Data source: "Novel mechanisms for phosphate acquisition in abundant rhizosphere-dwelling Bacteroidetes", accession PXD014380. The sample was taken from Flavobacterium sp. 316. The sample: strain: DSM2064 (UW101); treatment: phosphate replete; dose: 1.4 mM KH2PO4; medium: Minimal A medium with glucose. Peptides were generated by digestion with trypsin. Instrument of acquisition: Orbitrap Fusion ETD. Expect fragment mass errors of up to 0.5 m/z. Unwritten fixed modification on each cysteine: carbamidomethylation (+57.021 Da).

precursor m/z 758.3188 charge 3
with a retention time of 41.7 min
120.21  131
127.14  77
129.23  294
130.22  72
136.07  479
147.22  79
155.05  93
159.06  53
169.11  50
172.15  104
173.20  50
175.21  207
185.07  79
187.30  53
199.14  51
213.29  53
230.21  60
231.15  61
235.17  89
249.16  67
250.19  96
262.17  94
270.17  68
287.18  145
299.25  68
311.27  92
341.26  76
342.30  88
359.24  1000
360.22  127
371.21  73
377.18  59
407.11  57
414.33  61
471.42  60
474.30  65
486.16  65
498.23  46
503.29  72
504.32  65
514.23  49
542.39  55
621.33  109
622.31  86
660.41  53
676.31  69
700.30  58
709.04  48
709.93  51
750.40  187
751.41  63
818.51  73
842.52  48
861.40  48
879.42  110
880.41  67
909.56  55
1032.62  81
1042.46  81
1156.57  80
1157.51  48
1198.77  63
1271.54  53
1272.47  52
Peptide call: GNDFNYYKDNYEQ(deam)FDPSR, 98%
Elemental formula: C101H133N25O36 | Mass error: +0.0 ppm | Intensity explained: 59% | Backbone bonds with an ion: 13 of 17 | Source protein: TonB-dependent Receptor Plug Domain protein (BB050_03029, A0AAC9D1N5) | Location: 394-411 | Neutral mass: 2271.935 Da | Stretches of unproven order: G1-N2, F4-Y7
What each peak is:
359.24	y3
136.07	imm(Y)
175.21	y1
750.40	y6
287.18	b3
120.21	imm(F)
360.22	y3 isotope
879.42	y7
621.33	y5
172.15	b2
262.17	y2
155.05	b2-NH3
311.27	y5^2
342.30	y3-NH3
1042.46	y8
1156.57	y9
341.26	y3-H2O
270.17	b3-NH3
880.41	y7 isotope
474.30	y4
751.41	y6 isotope
700.30	y11^2
1271.54	y10
1272.47	y10 isotope
861.40	y7-H2O
1157.51	y9 isotope